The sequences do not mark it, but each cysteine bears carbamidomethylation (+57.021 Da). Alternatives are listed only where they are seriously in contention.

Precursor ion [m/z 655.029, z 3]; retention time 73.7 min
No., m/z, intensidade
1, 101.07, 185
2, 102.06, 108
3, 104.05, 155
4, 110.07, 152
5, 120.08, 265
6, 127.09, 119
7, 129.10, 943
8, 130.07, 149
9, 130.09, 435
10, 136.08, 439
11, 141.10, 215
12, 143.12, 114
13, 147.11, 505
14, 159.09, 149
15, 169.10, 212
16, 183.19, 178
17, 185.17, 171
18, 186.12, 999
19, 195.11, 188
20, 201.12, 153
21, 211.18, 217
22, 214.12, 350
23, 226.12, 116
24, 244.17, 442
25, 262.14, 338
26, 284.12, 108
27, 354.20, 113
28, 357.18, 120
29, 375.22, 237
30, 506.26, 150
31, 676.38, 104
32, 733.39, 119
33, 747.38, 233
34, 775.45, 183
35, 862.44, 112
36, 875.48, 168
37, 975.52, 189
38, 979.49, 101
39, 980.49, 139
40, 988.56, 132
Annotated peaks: [(147.11, "y1 +K"), (262.14, "y2 +D"), (375.22, "y3 +L"), (506.26, "y4 +M"), (733.39, "y6 +NL"), (862.44, "y7 +E"), (975.52, "y8 +L"), (875.48, "y14(2+)"), (214.12, "b2 +NV"), (747.38, "b6"), (988.56, "b8 +LK"), (129.10, "y1-H2O"), (130.09, "y1-NH3"), (186.12, "a2"), (357.18, "internal LEN"), (102.06, "E immonium"), (104.05, "M immonium"), (136.08, "Y immonium")]
Top candidate: NVVYRDLKLENLMLDK (confidence 99%)
Theoretical neutral mass: 1962.0608 Da
Intensity explained: 60%
Bonds covered: 9 of 15
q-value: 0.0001
From protein: RAC-alpha serine/threonine-protein kinase (Akt1, P31750)
Observed mass: 1962.065 Da

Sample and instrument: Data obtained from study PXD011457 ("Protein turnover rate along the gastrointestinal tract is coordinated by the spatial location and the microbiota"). The sample was taken from Mus musculus. Conditions of this sample: fraction: SAX fraction pH 3. Peptides were produced with trypsin as the protease. The technique used to fragment the peptides was HCD.